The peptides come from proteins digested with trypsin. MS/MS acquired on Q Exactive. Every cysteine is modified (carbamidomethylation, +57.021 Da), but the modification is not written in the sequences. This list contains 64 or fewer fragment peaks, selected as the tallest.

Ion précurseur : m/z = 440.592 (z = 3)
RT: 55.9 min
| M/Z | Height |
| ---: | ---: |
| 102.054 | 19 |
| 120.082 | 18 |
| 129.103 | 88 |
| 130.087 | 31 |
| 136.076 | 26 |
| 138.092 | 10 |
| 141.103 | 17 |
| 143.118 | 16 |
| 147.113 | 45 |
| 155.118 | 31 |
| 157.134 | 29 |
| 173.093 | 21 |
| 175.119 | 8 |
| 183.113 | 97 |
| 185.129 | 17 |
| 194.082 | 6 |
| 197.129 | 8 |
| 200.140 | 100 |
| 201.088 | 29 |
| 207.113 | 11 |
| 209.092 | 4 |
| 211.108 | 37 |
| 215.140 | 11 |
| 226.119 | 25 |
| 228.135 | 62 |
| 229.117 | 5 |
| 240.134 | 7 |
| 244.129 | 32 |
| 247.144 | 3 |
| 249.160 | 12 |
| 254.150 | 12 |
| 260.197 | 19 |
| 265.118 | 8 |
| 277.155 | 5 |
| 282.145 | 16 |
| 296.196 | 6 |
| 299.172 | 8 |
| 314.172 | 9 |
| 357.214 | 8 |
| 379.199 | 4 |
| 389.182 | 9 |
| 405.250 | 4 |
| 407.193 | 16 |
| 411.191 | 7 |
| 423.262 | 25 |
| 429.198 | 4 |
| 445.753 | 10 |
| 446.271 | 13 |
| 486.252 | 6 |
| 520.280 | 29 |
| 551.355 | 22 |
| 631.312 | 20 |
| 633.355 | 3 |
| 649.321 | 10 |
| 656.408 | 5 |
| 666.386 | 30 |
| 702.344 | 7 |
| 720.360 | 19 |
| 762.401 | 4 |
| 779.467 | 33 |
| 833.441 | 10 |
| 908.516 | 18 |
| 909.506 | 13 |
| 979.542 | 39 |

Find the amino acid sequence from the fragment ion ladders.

The precursor's neutral mass is 1318.754 Da, given m/z 440.592 and charge 3+.

The y-ion series, read from the C-terminus, with a start of 19.018 (water plus a proton):
y1 147.113: +128.095 = K
y2 260.197: +113.084 = L/I
y3 423.262: +163.065 = Y
y4 551.355: +128.093 = K
y5 666.386: +115.031 = D
y6 779.467: +113.081 = L/I
y7 908.516: +129.049 = E
y8 979.542: +71.026 = A
Last y -> MH+ (whole peptide): 340.22 = a gap (residues unknown)

These steps get as far as [340.22]AELDKYLK, leaving the gaps open. Any L could be I.

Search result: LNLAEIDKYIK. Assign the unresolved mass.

LNL weighs 340.211, for the gap of 340.22.
Peptide mass: 1318.750 Da (calculated).

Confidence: 99%
Assigned peaks: 102.054 (E immonium), 129.103 (y1-H2O), 130.087 (y1-NH3), 136.076 (Y immonium), 147.113 (y1), 200.140 (a2), 211.108 (b2-NH3), 228.135 (b2), 260.197 (y2), 299.172 (NLA internal), 314.172 (LAE internal), 357.214 (IDK internal), 405.250 (y3-H2O), 407.193 (DKY internal), 423.262 (y3), 429.198 (AEID internal), 445.753 (y7-H2O++), 520.280 (IDKY internal), 551.355 (y4), 666.386 (y5), 779.467 (y6), 908.516 (y7), 979.542 (y8)